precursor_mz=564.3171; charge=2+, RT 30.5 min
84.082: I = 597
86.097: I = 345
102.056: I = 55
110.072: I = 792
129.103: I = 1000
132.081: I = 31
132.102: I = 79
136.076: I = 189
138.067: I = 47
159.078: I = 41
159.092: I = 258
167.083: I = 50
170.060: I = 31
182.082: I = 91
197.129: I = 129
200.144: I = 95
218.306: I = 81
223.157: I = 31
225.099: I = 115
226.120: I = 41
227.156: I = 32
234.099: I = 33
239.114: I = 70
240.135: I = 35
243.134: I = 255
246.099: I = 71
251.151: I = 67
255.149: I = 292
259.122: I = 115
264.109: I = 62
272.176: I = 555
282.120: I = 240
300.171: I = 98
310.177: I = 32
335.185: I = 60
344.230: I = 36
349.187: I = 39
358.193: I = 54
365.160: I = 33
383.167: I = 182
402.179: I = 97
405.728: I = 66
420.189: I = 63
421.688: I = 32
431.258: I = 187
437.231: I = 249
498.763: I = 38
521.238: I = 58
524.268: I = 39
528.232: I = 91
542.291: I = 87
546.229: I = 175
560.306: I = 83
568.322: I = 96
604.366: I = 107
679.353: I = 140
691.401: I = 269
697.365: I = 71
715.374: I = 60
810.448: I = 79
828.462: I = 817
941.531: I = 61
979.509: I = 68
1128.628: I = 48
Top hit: WLHSKSKEI, probability 0.99
PTMs: none | Elemental formula: C52H82N14O14 | Monoisotopic mass: 1126.6135 Da | Intensity explained: 55% | Observed mass: 1126.620 Da
Identified fragments: [(84.082, "immonium K-NH3"), (86.097, "immonium L/I"), (102.056, "immonium E"), (110.072, "immonium H"), (132.102, "y1"), (159.092, "immonium W"), (223.157, "internal-LH-CO"), (225.099, "internal-HS"), (243.134, "y2-H2O"), (251.151, "internal-LH"), (272.176, "a2"), (300.171, "b2"), (344.230, "internal-KSK"), (405.728, "y7-H2O^2"), (431.258, "internal-SKSK"), (437.231, "b3"), (498.763, "b8^2"), (524.268, "b4"), (604.366, "y5"), (691.401, "y6"), (810.448, "y7-H2O"), (828.462, "y7"), (941.531, "y8"), (979.509, "b8-NH3")]

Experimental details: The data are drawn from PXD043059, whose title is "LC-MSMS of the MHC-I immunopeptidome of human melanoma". The analysed material came from Homo sapiens. Recorded for this sample: extract: MHC class I immunoprecipitated peptides. Digestion enzyme: none used. Spectrometer: orbitrap.